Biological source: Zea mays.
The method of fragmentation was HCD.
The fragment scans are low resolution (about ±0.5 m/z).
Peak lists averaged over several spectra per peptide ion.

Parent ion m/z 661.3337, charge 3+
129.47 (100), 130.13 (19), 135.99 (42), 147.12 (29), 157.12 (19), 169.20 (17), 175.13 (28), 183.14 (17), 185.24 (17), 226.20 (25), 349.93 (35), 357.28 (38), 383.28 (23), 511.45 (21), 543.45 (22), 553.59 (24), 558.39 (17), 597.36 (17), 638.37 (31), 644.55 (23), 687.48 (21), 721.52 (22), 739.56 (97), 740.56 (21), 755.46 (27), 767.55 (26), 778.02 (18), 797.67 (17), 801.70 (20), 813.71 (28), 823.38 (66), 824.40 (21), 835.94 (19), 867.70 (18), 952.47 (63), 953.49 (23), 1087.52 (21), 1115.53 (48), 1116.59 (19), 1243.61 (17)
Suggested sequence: RETFSSDEYKPVGEPIK (0.99)
Modifications: none
Chemical formula: C88H136N22O30
Explained intensity: 52%
Residues the ladder does not order: R1-D7, P11-V12, G13-E14, P15-I16
Matched peaks: y1-NH3 at 130.13, immonium Y at 135.99, y1 at 147.12, y3 at 357.28, y5 at 543.45, b9++ at 558.39, y7-H2O at 721.52, y7 at 739.56, y7 13C at 740.56, b14++ at 813.71, b7 at 823.38, b7 13C at 824.40, y8 at 867.70, b8 at 952.47, b8 13C at 953.49, b9 at 1115.53, b9 13C at 1116.59, b10 at 1243.61